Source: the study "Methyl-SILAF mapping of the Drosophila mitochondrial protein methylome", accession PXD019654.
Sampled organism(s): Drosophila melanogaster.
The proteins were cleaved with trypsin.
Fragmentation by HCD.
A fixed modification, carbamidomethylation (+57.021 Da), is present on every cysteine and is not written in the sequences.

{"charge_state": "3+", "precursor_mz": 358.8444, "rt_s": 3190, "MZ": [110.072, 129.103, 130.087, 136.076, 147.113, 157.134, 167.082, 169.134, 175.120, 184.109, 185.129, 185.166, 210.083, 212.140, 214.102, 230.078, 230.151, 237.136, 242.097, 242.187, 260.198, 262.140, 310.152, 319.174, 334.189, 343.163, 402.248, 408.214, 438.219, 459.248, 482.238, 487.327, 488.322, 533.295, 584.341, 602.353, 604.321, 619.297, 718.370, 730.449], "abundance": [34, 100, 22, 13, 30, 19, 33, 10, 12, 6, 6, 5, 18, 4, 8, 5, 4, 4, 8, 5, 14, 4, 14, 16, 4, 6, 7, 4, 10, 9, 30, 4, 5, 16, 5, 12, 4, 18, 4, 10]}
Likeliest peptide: QMPVHYGSR
Match probability: 99%
Other possibilities: none in contention
Precursor error: +3.5 ppm
Cleavages seen: 6 of 8
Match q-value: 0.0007
Protein: 2-oxoisovalerate dehydrogenase subunit alpha (Bckdha, Q9VHB8)
Protein positions: 182-190
Ions assigned:
- 175.120: y1
- 319.174: y3
- 482.238: y4
- 619.297: y5
- 310.152: y5++
- 718.370: y6
- 408.214: y7++
- 242.097: b2-H2O
- 438.219: b4-H2O
- 334.189: int PVH
- 110.072: imm H
- 136.076: imm Y